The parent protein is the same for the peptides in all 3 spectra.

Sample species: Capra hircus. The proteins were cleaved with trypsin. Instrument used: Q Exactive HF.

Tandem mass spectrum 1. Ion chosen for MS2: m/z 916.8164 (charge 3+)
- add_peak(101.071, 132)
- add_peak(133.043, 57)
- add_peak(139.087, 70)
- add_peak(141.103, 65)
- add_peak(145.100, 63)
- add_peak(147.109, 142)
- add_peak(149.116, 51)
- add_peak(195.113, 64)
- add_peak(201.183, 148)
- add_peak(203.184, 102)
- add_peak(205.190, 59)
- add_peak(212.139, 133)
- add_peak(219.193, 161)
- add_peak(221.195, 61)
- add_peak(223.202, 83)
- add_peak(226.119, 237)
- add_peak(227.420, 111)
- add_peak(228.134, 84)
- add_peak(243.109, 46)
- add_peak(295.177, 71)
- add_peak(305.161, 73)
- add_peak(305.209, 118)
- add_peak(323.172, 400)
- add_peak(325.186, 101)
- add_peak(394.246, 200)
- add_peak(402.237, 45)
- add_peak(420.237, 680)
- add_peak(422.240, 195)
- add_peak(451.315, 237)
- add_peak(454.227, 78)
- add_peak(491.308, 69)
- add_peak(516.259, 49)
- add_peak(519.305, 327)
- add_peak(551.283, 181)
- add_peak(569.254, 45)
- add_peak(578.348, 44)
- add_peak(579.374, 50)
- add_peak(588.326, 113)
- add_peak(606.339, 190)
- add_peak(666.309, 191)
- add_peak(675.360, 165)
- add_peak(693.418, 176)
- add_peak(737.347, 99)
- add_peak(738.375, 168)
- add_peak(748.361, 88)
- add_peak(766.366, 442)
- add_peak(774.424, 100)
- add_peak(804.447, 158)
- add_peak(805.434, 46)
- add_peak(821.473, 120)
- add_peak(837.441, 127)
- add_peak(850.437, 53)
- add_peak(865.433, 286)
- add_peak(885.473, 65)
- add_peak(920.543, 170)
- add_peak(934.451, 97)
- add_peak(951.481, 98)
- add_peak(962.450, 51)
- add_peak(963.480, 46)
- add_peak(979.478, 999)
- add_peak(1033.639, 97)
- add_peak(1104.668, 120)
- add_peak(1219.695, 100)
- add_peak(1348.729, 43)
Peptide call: (itraq8)-DVSC(cam)VNPPQVEN(deam)AIVQNQK(itraq8)
Chance of being right: 0.98
Other candidates: none in contention
Explained peaks: 451.315 -> y1, 579.374 -> y2, 693.418 -> y3, 821.473 -> y4, 920.543 -> y5, 1104.668 -> y7, 1219.695 -> y8, 1348.729 -> y9, 420.237 -> b1, 519.305 -> b2, 606.339 -> b3, 766.366 -> b4, 865.433 -> b5, 979.478 -> b6, 804.447 -> y4-NH3, 588.326 -> b3-H2O, 748.361 -> b4-H2O, 962.450 -> b6-NH3, 491.308 -> a2, 578.348 -> a3, 738.375 -> a4, 837.441 -> a5, 951.481 -> a6, 195.113 -> int(PP), 226.119 -> int(PQ), 228.134 -> int(QV), 243.109 -> int(QN), 323.172 -> int(PPQ), 325.186 -> int(PQV), 422.240 -> int(PPQV), 454.227 -> int(PQVE), 551.283 -> int(PPQVE), 569.254 -> int(PQVEN(deam)), 666.309 -> int(PPQVEN(deam)), 101.071 -> immonium Q, 133.043 -> immonium C(cam), 305.209 -> intact tag

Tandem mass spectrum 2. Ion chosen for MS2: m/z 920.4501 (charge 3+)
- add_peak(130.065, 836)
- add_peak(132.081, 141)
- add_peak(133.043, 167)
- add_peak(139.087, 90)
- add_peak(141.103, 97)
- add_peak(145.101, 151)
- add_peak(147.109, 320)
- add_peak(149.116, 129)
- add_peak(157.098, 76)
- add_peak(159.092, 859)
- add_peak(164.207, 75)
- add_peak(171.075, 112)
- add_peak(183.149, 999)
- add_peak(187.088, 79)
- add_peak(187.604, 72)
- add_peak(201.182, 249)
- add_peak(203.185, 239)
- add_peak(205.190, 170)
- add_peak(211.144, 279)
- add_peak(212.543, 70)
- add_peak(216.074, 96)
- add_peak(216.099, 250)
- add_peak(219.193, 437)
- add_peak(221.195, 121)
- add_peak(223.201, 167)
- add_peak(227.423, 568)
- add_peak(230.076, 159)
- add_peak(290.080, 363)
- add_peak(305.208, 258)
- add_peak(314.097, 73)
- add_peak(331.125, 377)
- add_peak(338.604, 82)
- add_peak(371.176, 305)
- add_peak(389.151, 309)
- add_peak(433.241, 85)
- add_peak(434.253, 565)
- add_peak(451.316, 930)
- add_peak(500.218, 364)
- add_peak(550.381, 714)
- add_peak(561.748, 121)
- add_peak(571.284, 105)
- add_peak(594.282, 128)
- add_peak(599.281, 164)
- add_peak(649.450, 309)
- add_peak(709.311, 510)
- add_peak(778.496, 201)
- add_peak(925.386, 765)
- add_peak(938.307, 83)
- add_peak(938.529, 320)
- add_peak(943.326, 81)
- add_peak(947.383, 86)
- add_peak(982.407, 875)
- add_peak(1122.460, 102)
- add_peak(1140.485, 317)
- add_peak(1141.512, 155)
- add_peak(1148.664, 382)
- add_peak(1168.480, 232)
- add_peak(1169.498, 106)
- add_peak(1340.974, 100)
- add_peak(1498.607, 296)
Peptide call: (itraq8)-EC(cam)DTN(deam)GWTNDIPIC(cam)EVVK(itraq8)
Chance of being right: 0.98
Other candidates: none in contention
Explained peaks: 451.316 -> y1, 550.381 -> y2, 649.450 -> y3, 778.496 -> y4, 938.529 -> y5, 1148.664 -> y7, 434.253 -> b1, 594.282 -> b2, 709.311 -> b3, 925.386 -> b5, 982.407 -> b6, 1168.480 -> b7, 1498.607 -> b10, 1140.485 -> a7, 183.149 -> int(IP-CO), 211.144 -> int(IP), 216.099 -> int(TN), 230.076 -> int(ND), 290.080 -> int(C(cam)E), 331.125 -> int(TND), 371.176 -> int(PIC(cam)), 389.151 -> int(C(cam)EV), 500.218 -> int(PIC(cam)E), 599.281 -> int(PIC(cam)EV), 133.043 -> immonium C(cam), 159.092 -> immonium W

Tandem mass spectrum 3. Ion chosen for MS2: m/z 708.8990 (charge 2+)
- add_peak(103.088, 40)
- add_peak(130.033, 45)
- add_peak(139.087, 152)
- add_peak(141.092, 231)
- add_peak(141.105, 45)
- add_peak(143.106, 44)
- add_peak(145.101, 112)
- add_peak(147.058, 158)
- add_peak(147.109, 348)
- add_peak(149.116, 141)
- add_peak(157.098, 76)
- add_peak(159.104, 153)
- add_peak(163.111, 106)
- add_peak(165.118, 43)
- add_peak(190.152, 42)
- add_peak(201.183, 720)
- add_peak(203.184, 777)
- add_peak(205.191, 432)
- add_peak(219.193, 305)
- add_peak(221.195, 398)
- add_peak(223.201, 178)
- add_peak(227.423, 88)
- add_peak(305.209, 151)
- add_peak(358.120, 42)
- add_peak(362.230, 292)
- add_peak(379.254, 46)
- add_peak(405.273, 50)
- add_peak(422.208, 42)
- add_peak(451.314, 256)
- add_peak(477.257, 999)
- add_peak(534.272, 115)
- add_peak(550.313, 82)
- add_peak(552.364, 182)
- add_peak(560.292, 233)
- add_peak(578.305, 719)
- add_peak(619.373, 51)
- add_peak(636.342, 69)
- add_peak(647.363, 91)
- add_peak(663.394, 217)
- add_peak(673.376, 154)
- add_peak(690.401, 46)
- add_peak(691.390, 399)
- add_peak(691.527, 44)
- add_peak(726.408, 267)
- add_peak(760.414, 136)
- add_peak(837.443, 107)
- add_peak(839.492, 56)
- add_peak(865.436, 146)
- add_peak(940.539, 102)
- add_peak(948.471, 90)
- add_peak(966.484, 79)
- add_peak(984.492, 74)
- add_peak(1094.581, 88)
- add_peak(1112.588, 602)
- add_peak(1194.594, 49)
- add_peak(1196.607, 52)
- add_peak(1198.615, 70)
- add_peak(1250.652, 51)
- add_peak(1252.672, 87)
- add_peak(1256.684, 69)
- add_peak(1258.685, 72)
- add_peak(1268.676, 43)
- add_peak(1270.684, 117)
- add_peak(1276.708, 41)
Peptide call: (itraq8)-GDTIC(pam)TK(itraq8)
Chance of being right: 0.90
Other candidates: none in contention
Explained peaks: 451.314 -> y1, 552.364 -> y2, 726.408 -> y3, 839.492 -> y4, 940.539 -> y5, 362.230 -> b1, 477.257 -> b2, 578.305 -> b3, 691.390 -> b4, 865.436 -> b5, 966.484 -> b6, 560.292 -> b3-H2O, 673.376 -> b4-H2O, 948.471 -> b6-H2O, 550.313 -> a3, 663.394 -> a4, 837.443 -> a5, 305.209 -> intact tag

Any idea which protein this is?
Complement factor H (CFH, A0A452FF76).

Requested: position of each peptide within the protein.
ECDTNGWTNDIPICEVVK (128-145), GDTICTK (247-253), DVSCVNPPQVENAIVQNQK (1053-1071).

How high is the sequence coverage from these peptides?
The sequence coverage is 44 of 1236 residues, equal to 4%.